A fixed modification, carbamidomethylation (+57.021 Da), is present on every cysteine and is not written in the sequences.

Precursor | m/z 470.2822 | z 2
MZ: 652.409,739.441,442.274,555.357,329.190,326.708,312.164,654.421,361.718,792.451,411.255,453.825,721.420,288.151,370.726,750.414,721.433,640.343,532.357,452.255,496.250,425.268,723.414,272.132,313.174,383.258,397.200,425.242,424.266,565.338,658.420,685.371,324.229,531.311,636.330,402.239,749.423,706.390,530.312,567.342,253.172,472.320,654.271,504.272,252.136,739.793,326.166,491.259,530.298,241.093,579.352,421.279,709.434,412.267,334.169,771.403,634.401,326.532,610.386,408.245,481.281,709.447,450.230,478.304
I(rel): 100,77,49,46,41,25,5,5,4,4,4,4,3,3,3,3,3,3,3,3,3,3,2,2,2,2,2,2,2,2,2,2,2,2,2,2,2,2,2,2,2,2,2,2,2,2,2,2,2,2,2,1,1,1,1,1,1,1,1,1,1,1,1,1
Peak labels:
mz,ion
288.15,b3
312.16,y3-NH3
326.71,y6++
329.19,y3
411.26,internal LSPI
421.28,internal PILP
424.27,y4-H2O
442.27,y4
555.36,y5
652.41,y6
721.43,y7-H2O
739.44,y7
Sequence: SLSPILPGR
How sure: 99%
Runners-up: none
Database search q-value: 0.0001
Protein: Rho guanine nucleotide exchange factor 18 (ARHGEF18, Q6ZSZ5)

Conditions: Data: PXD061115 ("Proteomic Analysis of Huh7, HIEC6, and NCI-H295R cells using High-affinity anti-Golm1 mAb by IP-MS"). This one is from Homo sapiens. Recorded for this sample: strain: HIEC-6; treatment: anti-Golm1 (GP73) antibody pull-down; extract: immunoprecipitation. The enzyme used for digestion was trypsin. Which instrument? Bruker Daltonics timsTOF series.